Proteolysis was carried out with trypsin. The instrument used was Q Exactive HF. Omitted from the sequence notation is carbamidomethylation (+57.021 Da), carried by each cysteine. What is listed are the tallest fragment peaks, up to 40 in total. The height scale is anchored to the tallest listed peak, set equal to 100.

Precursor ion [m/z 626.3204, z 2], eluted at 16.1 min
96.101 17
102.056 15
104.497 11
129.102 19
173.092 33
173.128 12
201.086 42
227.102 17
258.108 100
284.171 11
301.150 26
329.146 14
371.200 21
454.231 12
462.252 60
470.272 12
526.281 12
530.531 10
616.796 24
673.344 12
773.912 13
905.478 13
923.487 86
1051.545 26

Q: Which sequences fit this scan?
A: AEGAPENLVSHK, probability 0.99

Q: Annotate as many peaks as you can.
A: b3 at 258.108, y8 at 923.487, y8 2+ at 462.252, b2 at 201.086, a2 at 173.092, a4 at 301.150, y10 at 1051.545, y3 at 371.200, y1-H2O at 129.102, internal PE at 227.102, immonium E at 102.056, b4 at 329.146, y8-H2O at 905.478, y10 2+ at 526.281, y4 at 470.272, internal PENL at 454.231, y2 at 284.171

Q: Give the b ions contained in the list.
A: b2, b3 and b4.

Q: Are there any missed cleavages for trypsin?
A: Zero missed sites.

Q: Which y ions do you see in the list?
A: y2, y3, y4, y8 and y10.